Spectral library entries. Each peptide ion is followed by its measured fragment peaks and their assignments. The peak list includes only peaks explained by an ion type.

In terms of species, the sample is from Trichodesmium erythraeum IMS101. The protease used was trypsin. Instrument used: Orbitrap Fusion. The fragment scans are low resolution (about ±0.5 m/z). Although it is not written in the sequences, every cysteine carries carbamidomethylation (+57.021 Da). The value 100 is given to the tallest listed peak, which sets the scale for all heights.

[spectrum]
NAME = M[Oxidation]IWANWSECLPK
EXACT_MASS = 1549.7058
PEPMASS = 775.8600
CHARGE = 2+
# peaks
(159.1;51) "Imm-W"
(233.1;100) "a(2)"
(244.2;44) "y(2)"
(261.1;29) "b(2)"
(357.2;22) "y(3)"
(447.2;41) "b(3)"
(517.3;33) "y(4)"
(733.3;30) "y(6)"
(1033.3;47) "y(8)"
(1104.5;39) "y(9)"
(1290.6;38) "y(10)"
Assignment confidence: near certain, 99%

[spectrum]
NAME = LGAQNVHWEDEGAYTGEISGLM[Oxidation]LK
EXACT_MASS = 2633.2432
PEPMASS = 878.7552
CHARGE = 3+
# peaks
(136.1;88) "Imm-Y"
(159.1;18) "Imm-W"
(171.2;19) "b(2)"
(260.3;24) "y(2)"
(407.3;43) "y(3)"
(518.3;18) "b(9)++"
(577.4;51) "y(5)"
(578.4;21) "y(5) M+1"
(664.4;100) "y(6)"
(665.4;45) "y(6) M+1"
(668.8;20) "b(12)++"
(692.4;18) "a(7)"
(704.4;20) "b(13)++"
(720.4;47) "b(7)"
(721.4;22) "b(7) M+1"
(777.5;63) "y(7)"
(778.4;41) "y(7) M+1"
(906.4;46) "y(8) or b(8)"
(963.5;84) "y(9)"
(964.5;59) "y(9) M+1"
(1035.5;25) "b(9)"
(1036.5;18) "b(9) M+1"
(1064.5;58) "y(10)"
(1065.5;41) "y(10) M+1"
(1150.5;32) "b(10)"
(1151.5;24) "b(10) M+1"
(1227.5;18) "y(11)"
(1279.5;18) "b(11)"
(1336.6;23) "b(12)"
(1337.6;22) "b(12) M+1"
(1407.6;51) "b(13)"
(1408.6;50) "b(13) M+1"
Assignment confidence: near certain, 99%

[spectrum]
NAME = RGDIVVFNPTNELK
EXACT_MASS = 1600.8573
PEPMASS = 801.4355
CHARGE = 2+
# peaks
(147.1;40) "y(1)"
(243.1;22) "y(2)-NH3"
(260.2;24) "y(2)"
(442.2;36) "b(4)"
(451.3;27) "b(8)++"
(531.2;25) "y(9)++"
(541.2;58) "b(5)"
(604.3;30) "y(5)"
(640.3;54) "b(6)"
(641.3;24) "b(6) M+1"
(701.3;49) "y(6)"
(787.4;22) "b(7)"
(901.5;100) "b(8)"
(1213.5;29) "b(11)"
(1342.6;33) "b(12)"
Assignment confidence: near certain, 99%

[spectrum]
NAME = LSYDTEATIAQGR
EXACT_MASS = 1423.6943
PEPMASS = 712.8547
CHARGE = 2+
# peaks
(136.1;54) "Imm-Y"
(173.1;14) "a(2)"
(201.1;19) "b(2)"
(232.2;13) "y(2)"
(343.2;9) "y(3)-NH3"
(346.1;14) "b(3)-H2O"
(360.1;17) "y(3)"
(431.2;56) "y(4)"
(432.2;10) "y(4) M+1"
(479.2;13) "b(4)"
(544.3;44) "y(5)"
(545.2;10) "y(5) M+1"
(562.3;7) "b(5)-H2O"
(613.2;5) "y(11)++"
(627.3;8) "y(6)-H2O"
(645.3;56) "y(6)"
(646.3;18) "y(6) M+1"
(716.4;100) "y(7)"
(827.4;11) "y(8)-H2O"
(845.5;70) "y(8)"
(846.4;27) "y(8) M+1"
(928.5;7) "y(9)-H2O"
(946.5;67) "y(9)"
(947.4;25) "y(9) M+1"
(1043.5;17) "y(10)-H2O"
(1061.5;68) "y(10)"
(1062.5;26) "y(10) M+1"
(1206.5;6) "y(11)-H2O"
(1224.5;39) "y(11)"
(1225.4;16) "y(11) M+1"
(1311.6;15) "y(12)"
(1312.6;7) "y(12) M+1"
Assignment confidence: near certain, 99%

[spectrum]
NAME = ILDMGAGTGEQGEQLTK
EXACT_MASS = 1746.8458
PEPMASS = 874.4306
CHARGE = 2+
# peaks
(199.2;69) "a(2)"
(342.2;100) "b(3)"
(472.2;26) "y(4)-NH3"
(675.3;37) "y(6)"
(786.4;28) "y(7)-NH3"
(932.7;69) "y(8)"
(989.4;50) "y(9)"
(1147.6;99) "y(11)"
(1148.6;46) "y(11) M+1"
(1275.5;37) "y(13)"
(1276.6;34) "y(13) M+1"
Assignment confidence: near certain, 99%